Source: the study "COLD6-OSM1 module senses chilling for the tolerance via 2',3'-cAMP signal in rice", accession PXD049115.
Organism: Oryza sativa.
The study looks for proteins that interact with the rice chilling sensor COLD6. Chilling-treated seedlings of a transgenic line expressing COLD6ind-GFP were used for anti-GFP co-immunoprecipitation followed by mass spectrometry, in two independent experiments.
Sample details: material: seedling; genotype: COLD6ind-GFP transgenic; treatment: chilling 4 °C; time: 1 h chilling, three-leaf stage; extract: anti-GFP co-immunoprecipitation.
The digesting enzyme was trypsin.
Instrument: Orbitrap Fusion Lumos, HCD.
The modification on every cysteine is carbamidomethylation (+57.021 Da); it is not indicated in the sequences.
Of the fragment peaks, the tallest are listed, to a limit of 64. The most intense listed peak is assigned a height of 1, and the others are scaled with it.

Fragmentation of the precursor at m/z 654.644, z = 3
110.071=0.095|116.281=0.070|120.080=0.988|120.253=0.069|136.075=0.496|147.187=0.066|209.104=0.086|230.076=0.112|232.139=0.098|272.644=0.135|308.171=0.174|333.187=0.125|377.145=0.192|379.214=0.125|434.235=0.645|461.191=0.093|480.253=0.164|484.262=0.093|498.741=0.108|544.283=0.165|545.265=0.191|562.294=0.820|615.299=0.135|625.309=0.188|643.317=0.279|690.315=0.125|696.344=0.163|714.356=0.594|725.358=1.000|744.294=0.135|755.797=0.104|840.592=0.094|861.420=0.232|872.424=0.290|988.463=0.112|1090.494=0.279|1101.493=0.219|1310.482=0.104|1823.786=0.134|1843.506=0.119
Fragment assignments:
- 110.071: imm H
- 120.080: imm F
- 136.075: imm Y
- 209.104: int(AH)
- 230.076: int(ND)
- 232.139: y2
- 272.644: y5-H2O^2
- 308.171: b3
- 333.187: y3
- 377.145: int(FND)
- 434.235: y4
- 480.253: b5
- 544.283: y5-H2O
- 545.265: y5-NH3
- 562.294: y5
- 625.309: b6-H2O
- 643.317: b6
- 696.344: b7-H2O
- 714.356: b7
- 725.358: y6
- 861.420: b8
- 872.424: y7
- 1090.494: b10
- 1101.493: y9
Top candidate: VAHATYAFNDFYQTTGR
Posterior probability: 99%
Molecular formula: C89H124N24O27; Bonds covered: 11 of 16; Observed mass: 1960.910 Da; Residues the ladder does not order: V1-H3, A4-T5, N9-D10, G16-R17